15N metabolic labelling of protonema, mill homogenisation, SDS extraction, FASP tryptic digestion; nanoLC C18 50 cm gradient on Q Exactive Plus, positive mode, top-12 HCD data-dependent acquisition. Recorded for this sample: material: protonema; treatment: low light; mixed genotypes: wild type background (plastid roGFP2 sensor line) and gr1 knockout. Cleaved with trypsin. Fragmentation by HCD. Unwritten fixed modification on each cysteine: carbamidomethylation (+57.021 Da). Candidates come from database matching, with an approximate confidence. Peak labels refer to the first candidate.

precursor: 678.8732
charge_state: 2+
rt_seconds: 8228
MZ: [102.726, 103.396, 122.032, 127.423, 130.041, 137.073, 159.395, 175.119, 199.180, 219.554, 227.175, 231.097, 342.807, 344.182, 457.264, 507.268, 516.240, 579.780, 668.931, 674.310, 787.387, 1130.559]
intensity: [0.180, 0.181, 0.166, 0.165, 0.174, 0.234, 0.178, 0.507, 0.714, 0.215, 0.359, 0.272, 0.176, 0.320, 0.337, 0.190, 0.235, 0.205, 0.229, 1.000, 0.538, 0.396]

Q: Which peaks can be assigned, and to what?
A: 175.119 y1; 199.180 a2; 227.175 b2; 231.097 TE internal; 344.182 ITE internal; 457.264 b4; 516.240 y4; 674.310 y6; 787.387 y7; 1130.559 y10

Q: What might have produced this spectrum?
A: LITELIGTPEDR, 99%

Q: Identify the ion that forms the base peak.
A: m/z 674.310 represents y6, namely the last 6 residues (GTPEDR), charge 1+.

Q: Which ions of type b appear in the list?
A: b2 and b4.